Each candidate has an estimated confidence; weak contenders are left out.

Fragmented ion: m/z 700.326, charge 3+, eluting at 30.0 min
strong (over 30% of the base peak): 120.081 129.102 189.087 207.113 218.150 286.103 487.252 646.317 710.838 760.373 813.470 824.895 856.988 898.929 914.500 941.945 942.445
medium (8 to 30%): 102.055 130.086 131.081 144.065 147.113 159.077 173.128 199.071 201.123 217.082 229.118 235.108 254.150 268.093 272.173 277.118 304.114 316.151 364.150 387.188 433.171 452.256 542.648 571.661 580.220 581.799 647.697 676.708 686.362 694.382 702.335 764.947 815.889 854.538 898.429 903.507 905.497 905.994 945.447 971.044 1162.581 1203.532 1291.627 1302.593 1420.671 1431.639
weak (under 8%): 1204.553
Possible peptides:
* DTSFEVEEGSDFRIPGDAK: 99%
Elemental formula: C90H135N23O35 | Explained intensity: 64% | Bond coverage: 11 of 18 | Species: Akkermansia muciniphila | Order not shown by the fragments: D1-T2, G9-D11, F12-I14, P15-D17
Labelled peaks: 102.06: imm. E | 120.08: imm. F | 129.10: y(1)-H2O | 130.09: y(1)-NH3 | 147.11: y(1) | 189.09: a(2) | 199.07: b(2)-H2O | 201.12: y(2)-NH3 | 207.11: SF-CO internal | 217.08: b(2) | 218.15: y(2) | 229.12: EV internal | 235.11: SF internal | 277.12: FE internal | 286.10: b(3)-H2O | 304.11: b(3) | 316.15: y(3)-NH3 | 364.15: SFE internal | 433.17: b(4)-H2O | 452.26: y(8)^2 | 487.25: y(5) | 580.22: b(5) | 581.80: y(11)^2 | 646.32: y(12)^2 | 710.84: y(13)^2 | 760.37: y(14)^2 | 815.89: y(15)-H2O^2 | 824.90: y(15)^2 | 898.43: y(16)^2 | 898.93: y(16)^2 13C | 903.51: y(8) | 941.95: y(17)^2 | 942.45: y(17)^2 13C | 1162.58: y(11) | 1291.63: y(12) | 1420.67: y(13)

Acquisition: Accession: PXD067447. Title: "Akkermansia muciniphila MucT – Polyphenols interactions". Derived from Akkermansia muciniphila ATCC BAA-835. The sample: strain: MucT (ATCC BAA-835); material: cells; medium: basal medium; treatment: vehicle control; time: 12 h. Protein cleavage by trypsin. Which instrument and fragmentation? Orbitrap Exploris 480 and HCD.